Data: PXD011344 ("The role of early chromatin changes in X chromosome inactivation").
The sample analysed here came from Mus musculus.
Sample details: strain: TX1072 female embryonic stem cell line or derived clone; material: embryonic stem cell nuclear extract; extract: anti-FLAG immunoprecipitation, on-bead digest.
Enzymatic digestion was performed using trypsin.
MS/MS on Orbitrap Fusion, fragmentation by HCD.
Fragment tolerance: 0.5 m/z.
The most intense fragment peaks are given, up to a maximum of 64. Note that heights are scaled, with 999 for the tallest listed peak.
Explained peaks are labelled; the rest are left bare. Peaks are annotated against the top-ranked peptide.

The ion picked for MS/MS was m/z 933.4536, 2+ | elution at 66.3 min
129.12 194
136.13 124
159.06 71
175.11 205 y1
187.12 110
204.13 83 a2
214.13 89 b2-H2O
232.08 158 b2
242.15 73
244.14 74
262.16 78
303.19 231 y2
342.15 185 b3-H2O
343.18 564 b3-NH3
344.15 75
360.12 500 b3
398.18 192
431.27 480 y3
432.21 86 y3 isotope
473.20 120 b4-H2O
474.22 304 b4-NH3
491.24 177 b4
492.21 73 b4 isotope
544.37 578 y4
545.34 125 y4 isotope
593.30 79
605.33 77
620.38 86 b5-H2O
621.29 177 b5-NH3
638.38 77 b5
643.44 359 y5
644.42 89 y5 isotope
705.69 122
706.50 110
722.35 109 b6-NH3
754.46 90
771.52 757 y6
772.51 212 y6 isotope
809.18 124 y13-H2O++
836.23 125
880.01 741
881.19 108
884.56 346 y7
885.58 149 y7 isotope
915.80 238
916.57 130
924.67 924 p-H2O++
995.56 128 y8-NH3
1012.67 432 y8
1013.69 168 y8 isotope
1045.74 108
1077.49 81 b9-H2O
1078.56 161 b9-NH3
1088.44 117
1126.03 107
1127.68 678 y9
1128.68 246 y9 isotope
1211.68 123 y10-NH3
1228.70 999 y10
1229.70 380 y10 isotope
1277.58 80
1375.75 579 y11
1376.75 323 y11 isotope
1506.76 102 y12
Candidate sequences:
1) QCQMFTDQIQVLQQR - very high
Elemental formula: C78H128N24O25S2; Mass error: +0.1 ppm; Explained intensity: 78%; Precursor neutral mass: 1864.893 Da; Residues whose order the peaks leave open: Q1-C2